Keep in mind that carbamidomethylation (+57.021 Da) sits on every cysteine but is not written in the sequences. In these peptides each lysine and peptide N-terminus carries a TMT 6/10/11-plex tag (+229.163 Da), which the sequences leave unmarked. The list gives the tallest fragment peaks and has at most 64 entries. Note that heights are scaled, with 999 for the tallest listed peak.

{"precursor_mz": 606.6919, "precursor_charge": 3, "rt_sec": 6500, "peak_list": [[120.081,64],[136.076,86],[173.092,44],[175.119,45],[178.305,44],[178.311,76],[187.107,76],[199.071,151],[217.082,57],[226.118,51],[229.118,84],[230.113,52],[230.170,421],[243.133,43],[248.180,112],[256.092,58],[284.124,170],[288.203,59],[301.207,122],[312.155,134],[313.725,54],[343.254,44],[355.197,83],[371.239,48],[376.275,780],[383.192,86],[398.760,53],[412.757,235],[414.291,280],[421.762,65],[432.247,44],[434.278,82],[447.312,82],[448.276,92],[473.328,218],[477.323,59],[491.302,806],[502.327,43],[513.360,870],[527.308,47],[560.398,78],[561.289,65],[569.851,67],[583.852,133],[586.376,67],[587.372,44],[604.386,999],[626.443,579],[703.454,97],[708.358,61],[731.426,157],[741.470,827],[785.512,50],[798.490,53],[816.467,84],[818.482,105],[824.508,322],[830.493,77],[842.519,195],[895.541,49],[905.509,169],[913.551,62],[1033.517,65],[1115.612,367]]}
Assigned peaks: y1 +K (376.275), y2 +D (491.302), y3 +L (604.386), y4 +V (703.454), y5 +D (818.482), y6 +S (905.509), b1 +A (301.207), b2 +I (414.291), b3 +V (513.360), b4 +L (626.443), b5 +D (741.470), b6 +T (842.519), b7 +A (913.551), b9 +SD (1115.612), y3-H2O (586.376), b6-H2O (824.508), b7-H2O (895.541), int(TA) (173.092), int(DT-H2O) (199.071), int(DT) (217.082), int(LD) (229.118), whole tag (230.170)
Rank 1: AIVLDTASDVLDK [99%]
Elemental formula: C75[13C]8H142N16[15N]2O26
Calculated mass: 1817.0552 Da
Explained intensity: 69%
From protein: Talin-1 (Tln1, P26039)
Location: 1149-1161
Protein's organism: Mus musculus
Observed mass: 1817.054 Da
Order not fixed by the main ion series: none

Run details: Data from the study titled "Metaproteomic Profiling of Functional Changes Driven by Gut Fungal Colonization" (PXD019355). Material from Mus musculus was analysed. Gnotobiotic mice were colonized with a bacterial consortium, a fungal consortium, both, or kept germ-free to study how gut fungi change the host proteome. Jejunal tissue was analysed with TMT 6-plex labelling, with several samples mixed in each run. The protease here was trypsin. Peptides were fragmented with HCD and the spectra were recorded on Orbitrap Fusion Lumos.